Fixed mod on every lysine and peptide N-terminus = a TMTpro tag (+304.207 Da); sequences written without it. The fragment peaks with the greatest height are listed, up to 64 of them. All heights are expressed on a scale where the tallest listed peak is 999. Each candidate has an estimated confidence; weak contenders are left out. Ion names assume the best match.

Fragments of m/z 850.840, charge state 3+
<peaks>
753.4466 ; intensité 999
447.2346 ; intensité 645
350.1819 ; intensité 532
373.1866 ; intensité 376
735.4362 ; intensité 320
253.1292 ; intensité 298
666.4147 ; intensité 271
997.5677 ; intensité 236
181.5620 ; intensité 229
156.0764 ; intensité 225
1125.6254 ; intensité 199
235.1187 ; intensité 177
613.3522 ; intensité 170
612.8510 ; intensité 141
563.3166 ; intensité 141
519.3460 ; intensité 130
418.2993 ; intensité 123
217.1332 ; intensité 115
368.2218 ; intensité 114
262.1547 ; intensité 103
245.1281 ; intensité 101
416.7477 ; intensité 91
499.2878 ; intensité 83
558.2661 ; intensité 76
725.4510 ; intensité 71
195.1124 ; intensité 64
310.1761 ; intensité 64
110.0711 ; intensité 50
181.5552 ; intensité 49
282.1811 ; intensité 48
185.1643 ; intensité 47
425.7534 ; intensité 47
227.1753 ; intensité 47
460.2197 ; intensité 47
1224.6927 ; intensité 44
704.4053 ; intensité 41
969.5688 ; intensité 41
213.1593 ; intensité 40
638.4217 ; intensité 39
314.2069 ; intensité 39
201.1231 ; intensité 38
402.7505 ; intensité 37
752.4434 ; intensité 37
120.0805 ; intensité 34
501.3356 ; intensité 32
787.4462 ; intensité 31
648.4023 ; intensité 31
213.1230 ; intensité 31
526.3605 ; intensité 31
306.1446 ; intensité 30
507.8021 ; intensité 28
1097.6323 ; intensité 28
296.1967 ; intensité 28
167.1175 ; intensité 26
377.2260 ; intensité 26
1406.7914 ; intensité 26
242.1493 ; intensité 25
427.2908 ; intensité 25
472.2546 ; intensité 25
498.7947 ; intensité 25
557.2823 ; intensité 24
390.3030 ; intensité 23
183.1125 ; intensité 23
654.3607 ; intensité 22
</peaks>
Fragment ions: b4 753.45, y4 447.23, y3 350.18, int PFQ 373.19, b4-H2O 735.44, y2 253.13, b3 666.41, b6 997.57, y1 156.08, b7 1125.63, y2-H2O 235.12, b2 519.35, b1 418.30, int PF-CO 217.13, int PF 245.13, y5-NH3 558.27, a4 725.45, int PP 195.11, Imm-H 110.07, int VL-CO 185.16, int LL 227.18, int SPFQ 460.22, b8 1224.69, a6 969.57, int VL 213.16, a3 638.42, int LSL 314.21, int LS 201.12, Imm-F 120.08, b2-H2O 501.34, y7 787.45, b3-H2O 648.40, a7 1097.63, int LSL-H2O 296.20, int PP-CO 167.12, b10-H2O 1406.79, int LQ 242.15, int LSLL 427.29, int PFQV 472.25, y9-NH3 2+ 498.79, a1 390.30, int LS-H2O 183.11
Assignment: LTFSPFQVLSLLLVLQPPPH (0.99)
PTMs: only the fixed ones; Theoretical neutral mass: 2549.4946 Da; Matched intensity: 78%; Observed mass: 2549.498 Da; Order not shown by the fragments: P5-F6, L9-L13, V14-Q16

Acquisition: Species: Homo sapiens. Protease for the digest: trypsin. Tandem mass spectra were obtained on Orbitrap Eclipse by means of HCD fragmentation.